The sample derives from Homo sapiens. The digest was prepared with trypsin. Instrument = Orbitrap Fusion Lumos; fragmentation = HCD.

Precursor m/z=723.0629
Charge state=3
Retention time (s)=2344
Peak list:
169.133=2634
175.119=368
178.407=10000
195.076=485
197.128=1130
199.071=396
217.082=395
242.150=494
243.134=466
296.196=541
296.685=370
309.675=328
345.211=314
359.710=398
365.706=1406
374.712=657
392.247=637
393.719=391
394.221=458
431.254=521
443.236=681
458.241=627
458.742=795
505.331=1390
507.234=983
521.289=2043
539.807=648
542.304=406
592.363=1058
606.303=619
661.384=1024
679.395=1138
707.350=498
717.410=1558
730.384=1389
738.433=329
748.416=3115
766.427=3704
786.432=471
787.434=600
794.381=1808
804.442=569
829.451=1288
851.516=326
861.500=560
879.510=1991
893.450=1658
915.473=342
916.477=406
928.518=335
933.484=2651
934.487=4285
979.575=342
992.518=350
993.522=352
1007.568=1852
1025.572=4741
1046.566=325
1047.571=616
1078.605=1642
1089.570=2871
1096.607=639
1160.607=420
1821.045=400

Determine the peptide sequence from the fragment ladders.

Precursor (3+) at m/z 723.0629: neutral mass 2166.167 Da.

y series, reading in from the C-terminus, initial value water plus a proton (19.018):
y1 175.119: +156.101 = R
y? 507.234: +332.115 = a gap, left open
y? 606.303: +99.069 = V
y? 707.350: +101.047 = T
y? 794.381: +87.031 = S
y? 893.450: +99.069 = V
y? 992.518: +99.068 = V
y? 1089.570: +97.052 = P
y? 1160.607: +71.037 = A
Gap from the last y ion to MH+: 1006.57 = a gap, left open

Here is the b series, read from the N-terminus and starting from a proton (1.007):
b1 392.247: +391.240 = S with the terminal +304.21
b2 505.331: +113.084 = L/I
b3 592.363: +87.032 = S
b4 679.395: +87.032 = S
b5 766.427: +87.032 = S
b6 879.510: +113.083 = L/I
b7 1007.568: +128.058 = Q
b8 1078.605: +71.037 = A

The steps fix [TMTpro]-SLSSSLQAPVVSTV<332.115>R, where a mass stands for residues that they leave open. L stands for leucine or isoleucine, which have the same mass.

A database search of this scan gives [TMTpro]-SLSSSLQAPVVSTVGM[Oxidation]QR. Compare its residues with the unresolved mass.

332.115 = GM[Oxidation]Q (calculated 332.115)
Its calculated mass is 2166.164 Da, and the precursor gives 2166.167.

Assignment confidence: 0.99
Peak assignments: 1025.572 is y10-CH4SO+ | 766.427 is b5+ | 748.416 is b5-H2O+ | 1089.570 is y10+ | 879.510 is b6+ | 1007.568 is b7+ | 794.381 is y7+ | 893.450 is y8+ | 1078.605 is b8+ | 505.331 is b2+ | 730.384 is y7-CH4SO+ | 829.451 is y8-CH4SO+ | 679.395 is b4+ | 592.363 is b3+ | 661.384 is b4-H2O+ | 507.234 is y4+ | 443.236 is y4-CH4SO+ | 1096.607 is y11-CH4SO+ | 392.247 is b1+ | 606.303 is y5+ | 861.500 is b6-H2O+ | 296.196 is internal PVV | 707.350 is y6+ | 1160.607 is y11+ | 542.304 is y5-CH4SO+ | 175.119 is y1+ | 993.522 is y9+ M+1 | 992.518 is y9+ | 979.575 is a7+ | 928.518 is y9-CH4SO+ | 738.433 is a5+ | 851.516 is a6+